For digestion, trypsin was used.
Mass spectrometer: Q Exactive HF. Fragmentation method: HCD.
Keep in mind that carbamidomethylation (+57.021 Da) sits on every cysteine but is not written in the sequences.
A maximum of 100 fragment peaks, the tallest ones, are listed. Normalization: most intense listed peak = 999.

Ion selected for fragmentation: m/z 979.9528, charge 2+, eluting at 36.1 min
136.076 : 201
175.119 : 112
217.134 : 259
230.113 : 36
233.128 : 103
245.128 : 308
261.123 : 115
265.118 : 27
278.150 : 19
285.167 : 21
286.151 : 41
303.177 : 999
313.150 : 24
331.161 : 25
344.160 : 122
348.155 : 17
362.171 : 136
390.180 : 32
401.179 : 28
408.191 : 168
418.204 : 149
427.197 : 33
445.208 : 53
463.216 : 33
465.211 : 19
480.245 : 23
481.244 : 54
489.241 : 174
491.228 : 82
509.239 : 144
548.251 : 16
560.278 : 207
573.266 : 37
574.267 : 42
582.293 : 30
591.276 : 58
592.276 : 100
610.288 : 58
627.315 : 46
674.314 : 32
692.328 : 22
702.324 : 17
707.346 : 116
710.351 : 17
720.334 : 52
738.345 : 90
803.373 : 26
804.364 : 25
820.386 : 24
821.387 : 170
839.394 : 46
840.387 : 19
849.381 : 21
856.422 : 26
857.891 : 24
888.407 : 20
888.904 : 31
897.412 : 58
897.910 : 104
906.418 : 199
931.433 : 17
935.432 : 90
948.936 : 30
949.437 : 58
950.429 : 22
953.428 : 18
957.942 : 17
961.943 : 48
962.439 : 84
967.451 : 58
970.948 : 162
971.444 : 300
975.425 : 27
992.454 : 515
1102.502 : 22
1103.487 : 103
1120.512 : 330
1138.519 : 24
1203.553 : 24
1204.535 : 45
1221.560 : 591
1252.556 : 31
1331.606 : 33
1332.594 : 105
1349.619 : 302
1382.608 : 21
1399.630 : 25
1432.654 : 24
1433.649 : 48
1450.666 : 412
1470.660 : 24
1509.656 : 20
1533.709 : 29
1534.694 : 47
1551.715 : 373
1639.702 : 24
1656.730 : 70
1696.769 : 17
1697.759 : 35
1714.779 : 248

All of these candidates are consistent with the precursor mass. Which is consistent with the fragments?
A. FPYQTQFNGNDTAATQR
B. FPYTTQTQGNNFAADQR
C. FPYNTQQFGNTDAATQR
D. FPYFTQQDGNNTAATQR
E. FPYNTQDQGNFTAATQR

B, namely FPYTTQTQGNNFAADQR. The b and y ions that match come to 9 for A, 29 for B, 9 for C, 9 for D and 9 for E.

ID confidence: 99%
Fragment matches: Imm-Y at 136.076, y_1+ at 175.119, a_2+ at 217.134, int(TQ) at 230.113, int(PY-CO) at 233.128, b_2+ at 245.128, int(PY) at 261.123, int(YT) at 265.118, y_2-H2O+ at 285.167, y_2-NH3+ at 286.151, y_2+ at 303.177, int(TTQ-H2O) at 313.150, int(TTQ) at 331.161, int(PYT-H2O) at 344.160, int(PYT) at 362.171, b_3-H2O+ at 390.180, y_3-NH3+ at 401.179, b_3+ at 408.191, y_3+ at 418.204, int(PYTT) at 463.216, a_4+ at 481.244, y_4+ at 489.241, b_4-H2O+ at 491.228, b_4+ at 509.239, y_5+ at 560.278, a_5+ at 582.293, int(PYTTQ) at 591.276, b_5-H2O+ at 592.276, b_5+ at 610.288, int(PYTTQT) at 692.328, y_6+ at 707.346, a_6+ at 710.351, b_6-H2O+ at 720.334, b_6+ at 738.345, y_7-H2O+ at 803.373, y_7-NH3+ at 804.364, y_7+ at 821.387, b_7+ at 839.394, y_15-NH3++ at 849.381, y_15++ at 857.891, y_16-H2O++ at 897.412, y_16-NH3++ at 897.910, y_16++ at 906.418, y_8+ at 935.432, b_8-H2O+ at 949.437, b_8-NH3+ at 950.429, b_8+ at 967.451, precursor-H2O++ at 970.948, precursor-NH3++ at 971.444, y_9-NH3+ at 975.425, y_9+ at 992.454, y_10-H2O+ at 1102.502, y_10-NH3+ at 1103.487, y_10+ at 1120.512, b_10+ at 1138.519, y_11-H2O+ at 1203.553, y_11-NH3+ at 1204.535, y_11+ at 1221.560, b_11+ at 1252.556, y_12-H2O+ at 1331.606, y_12-NH3+ at 1332.594, y_12+ at 1349.619, b_12-NH3+ at 1382.608, b_12+ at 1399.630, y_13-H2O+ at 1432.654, y_13-NH3+ at 1433.649, y_13+ at 1450.666, b_13+ at 1470.660, y_14-H2O+ at 1533.709, y_14-NH3+ at 1534.694, y_14+ at 1551.715, b_15-NH3+ at 1639.702, b_15+ at 1656.730, y_15-H2O+ at 1696.769, y_15-NH3+ at 1697.759, y_15+ at 1714.779